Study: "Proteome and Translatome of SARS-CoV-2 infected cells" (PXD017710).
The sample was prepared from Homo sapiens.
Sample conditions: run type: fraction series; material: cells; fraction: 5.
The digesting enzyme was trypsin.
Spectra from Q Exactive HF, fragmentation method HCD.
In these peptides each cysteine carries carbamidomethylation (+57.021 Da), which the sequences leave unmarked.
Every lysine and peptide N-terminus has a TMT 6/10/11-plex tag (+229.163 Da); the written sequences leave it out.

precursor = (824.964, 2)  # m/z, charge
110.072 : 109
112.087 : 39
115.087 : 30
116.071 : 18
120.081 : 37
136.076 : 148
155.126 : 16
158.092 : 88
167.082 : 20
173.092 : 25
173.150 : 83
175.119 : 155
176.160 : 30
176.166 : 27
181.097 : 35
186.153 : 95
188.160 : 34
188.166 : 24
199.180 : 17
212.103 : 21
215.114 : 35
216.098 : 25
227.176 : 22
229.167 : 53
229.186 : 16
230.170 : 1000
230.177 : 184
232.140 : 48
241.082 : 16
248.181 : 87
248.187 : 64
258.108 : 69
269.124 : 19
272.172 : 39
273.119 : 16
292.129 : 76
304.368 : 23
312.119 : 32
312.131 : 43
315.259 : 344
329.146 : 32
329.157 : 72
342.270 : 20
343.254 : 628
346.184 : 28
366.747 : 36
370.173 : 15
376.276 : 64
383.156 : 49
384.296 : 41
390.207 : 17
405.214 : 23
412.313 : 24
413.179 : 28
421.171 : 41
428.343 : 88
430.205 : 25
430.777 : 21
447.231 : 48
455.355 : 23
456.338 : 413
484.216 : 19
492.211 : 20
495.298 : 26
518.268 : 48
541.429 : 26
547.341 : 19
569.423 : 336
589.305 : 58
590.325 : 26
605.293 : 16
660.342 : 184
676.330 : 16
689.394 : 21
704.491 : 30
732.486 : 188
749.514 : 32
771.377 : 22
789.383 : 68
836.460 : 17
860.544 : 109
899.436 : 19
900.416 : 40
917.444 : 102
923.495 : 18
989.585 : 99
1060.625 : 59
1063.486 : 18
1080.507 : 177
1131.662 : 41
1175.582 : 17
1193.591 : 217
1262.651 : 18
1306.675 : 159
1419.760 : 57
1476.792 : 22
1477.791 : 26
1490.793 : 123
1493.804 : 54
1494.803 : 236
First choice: LILYQEAAATNGR - confident, 99%
Mods: only the fixed ones
Molecular formula: C70[13C]4H122N19[15N]O22
Calculated mass: 1647.9147 Da
Matched intensity: 71%
Backbone bonds with an ion: 12 of 12
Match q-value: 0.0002
Source protein: Nucleoporin NDC1 (NDC1, Q9BTX1)
Order not shown by the fragments: none
Ions assigned: 175.119 (y1), 232.140 (y2), 346.184 (y3), 447.231 (y4), 518.268 (y5), 589.305 (y6), 660.342 (y7), 789.383 (y8), 917.444 (y9), 1080.507 (y10), 1193.591 (y11), 1306.675 (y12), 343.254 (b1), 456.338 (b2), 569.423 (b3), 732.486 (b4), 860.544 (b5), 989.585 (b6), 1060.625 (b7), 1131.662 (b8), 158.092 (y1-NH3), 215.114 (y2-NH3), 329.157 (y3-NH3), 430.205 (y4-NH3), 771.377 (y8-H2O), 899.436 (y9-H2O), 900.416 (y9-NH3), 1063.486 (y10-NH3), 1175.582 (y11-H2O), 315.259 (a1), 428.343 (a2), 541.429 (a3), 704.491 (a4), 173.092 (internal AT), 199.180 (internal IL-CO), 216.098 (internal TN), 227.176 (internal IL), 258.108 (internal QE), 273.119 (internal TNG), 292.129 (internal YQ), 329.146 (internal QEA), 405.214 (internal LYQ), 421.171 (internal YQE), 492.211 (internal YQEA), 112.087 (Imm-R-NH3), 136.076 (Imm-Y), 230.170 (whole tag)